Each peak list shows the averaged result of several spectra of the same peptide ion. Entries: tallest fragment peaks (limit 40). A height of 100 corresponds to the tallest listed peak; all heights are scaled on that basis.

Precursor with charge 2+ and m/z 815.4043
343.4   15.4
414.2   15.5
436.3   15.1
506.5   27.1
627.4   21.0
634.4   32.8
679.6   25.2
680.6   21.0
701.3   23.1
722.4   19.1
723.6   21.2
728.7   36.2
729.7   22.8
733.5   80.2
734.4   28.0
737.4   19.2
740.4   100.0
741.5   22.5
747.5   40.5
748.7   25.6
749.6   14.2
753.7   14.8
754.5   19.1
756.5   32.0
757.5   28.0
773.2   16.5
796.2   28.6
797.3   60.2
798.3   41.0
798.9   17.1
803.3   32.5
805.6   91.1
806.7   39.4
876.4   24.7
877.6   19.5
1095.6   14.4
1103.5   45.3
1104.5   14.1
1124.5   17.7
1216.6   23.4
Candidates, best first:
#1 NNNAINLELQNMNK: very strong
Mods: none
Monoisotopic mass: 1628.7941 Da
Annotation: 506.5 -> y4 | 634.4 -> y5 | 747.5 -> y6 | 876.4 -> y7 | 1103.5 -> y9 | 1216.6 -> y10 | 343.4 -> b3 | 414.2 -> b4 | 754.5 -> b7 | 1124.5 -> b10 | 737.4 -> b7-NH3 | 748.7 -> y6 M+1 | 1104.5 -> y9 M+1

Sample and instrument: Species of origin: Plasmodium falciparum. MS/MS fragmentation: CID. MS2 resolution: low (0.5 m/z tolerance).